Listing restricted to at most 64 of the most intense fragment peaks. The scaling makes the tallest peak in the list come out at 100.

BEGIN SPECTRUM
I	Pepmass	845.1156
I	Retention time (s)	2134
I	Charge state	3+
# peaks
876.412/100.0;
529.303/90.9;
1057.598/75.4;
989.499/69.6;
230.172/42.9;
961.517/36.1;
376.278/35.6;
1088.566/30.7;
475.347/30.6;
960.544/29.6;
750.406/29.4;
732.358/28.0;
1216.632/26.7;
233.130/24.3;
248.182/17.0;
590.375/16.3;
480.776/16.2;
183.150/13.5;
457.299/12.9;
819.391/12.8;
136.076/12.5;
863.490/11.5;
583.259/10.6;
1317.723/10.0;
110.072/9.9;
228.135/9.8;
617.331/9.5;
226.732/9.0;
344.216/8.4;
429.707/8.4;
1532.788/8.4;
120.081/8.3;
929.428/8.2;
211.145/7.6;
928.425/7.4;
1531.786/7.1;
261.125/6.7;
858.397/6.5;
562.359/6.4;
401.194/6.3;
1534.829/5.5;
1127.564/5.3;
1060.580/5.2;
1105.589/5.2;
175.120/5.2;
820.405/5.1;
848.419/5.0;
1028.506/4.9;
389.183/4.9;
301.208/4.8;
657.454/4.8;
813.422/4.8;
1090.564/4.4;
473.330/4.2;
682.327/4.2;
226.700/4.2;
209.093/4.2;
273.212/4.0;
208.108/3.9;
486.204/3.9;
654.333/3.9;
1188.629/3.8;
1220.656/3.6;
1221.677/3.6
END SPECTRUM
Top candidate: (+229.16)-NLC(+57.02)DSGIVQPYPPLC(+57.02)DVK(+229.16)
Chance of being right: 99%
Competing matches: none in contention
Bond coverage: 17 of 17; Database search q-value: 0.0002; Source protein: Methionine aminopeptidase 2B (MAP2B, Q56Y85); Taxon: Arabidopsis thaliana; Residues whose order the peaks leave open: none
Marked peaks:
136.076: imm. Y
183.150: internal PL-CO
211.145: internal PL
228.135: internal VQ
230.172: intact tag
233.130: internal PY-CO
261.125: internal PY
344.216: b1
376.278: y1
389.183: internal QPY
457.299: b2
475.347: y2
480.776: y6^2
486.204: internal PLC(+57.02)D
529.303: y7^2
583.259: internal PPLC(+57.02)D
590.375: y3
617.331: b3
682.327: internal PPLC(+57.02)DV
732.358: b4
750.406: y4
819.391: b5
820.405: b5+i
848.419: a6
858.397: b6-H2O
863.490: y5
876.412: b6
960.544: y6
989.499: b7
1057.598: y7
1060.580: a8
1088.566: b8
1188.629: a9
1216.632: b9
1220.656: y8
1221.677: y8+i
1317.723: y9

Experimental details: Organism: Arabidopsis thaliana. The digest was prepared with trypsin. Fragmentation: HCD; instrument: Q Exactive.